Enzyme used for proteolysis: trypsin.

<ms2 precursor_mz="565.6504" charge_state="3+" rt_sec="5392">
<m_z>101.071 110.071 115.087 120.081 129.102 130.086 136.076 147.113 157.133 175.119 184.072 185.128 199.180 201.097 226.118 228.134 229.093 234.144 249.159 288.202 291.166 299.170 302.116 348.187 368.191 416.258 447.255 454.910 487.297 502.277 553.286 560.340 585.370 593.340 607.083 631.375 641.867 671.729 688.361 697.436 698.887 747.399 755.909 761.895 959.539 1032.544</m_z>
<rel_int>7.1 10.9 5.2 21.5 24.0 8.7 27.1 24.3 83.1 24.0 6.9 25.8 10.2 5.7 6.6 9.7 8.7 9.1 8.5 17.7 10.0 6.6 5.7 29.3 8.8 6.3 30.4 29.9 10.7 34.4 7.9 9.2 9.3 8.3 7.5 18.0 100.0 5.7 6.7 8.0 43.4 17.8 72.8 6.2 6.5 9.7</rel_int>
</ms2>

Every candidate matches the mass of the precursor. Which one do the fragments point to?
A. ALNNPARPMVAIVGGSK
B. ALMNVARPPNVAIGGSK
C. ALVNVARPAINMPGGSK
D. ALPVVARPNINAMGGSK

ALNNPARPMVAIVGGSK, candidate A. Matched b and y fragment ions: 13 for A, 7 for B, 7 for C and 6 for D.

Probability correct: 99%
Explained peaks: 147.113 (y1), 234.144 (y2), 291.166 (y3), 348.187 (y4), 447.255 (y5), 560.340 (y6), 631.375 (y7), 593.340 (y12++), 641.867 (y13++), 698.887 (y14++), 755.909 (y15++), 185.128 (b2), 299.170 (b3), 129.102 (y1-H2O), 130.086 (y1-NH3), 747.399 (y15-NH3++), 157.133 (a2), 201.097 (internal NN-CO), 228.134 (internal LN), 229.093 (internal NN), 553.286 (internal PARPM)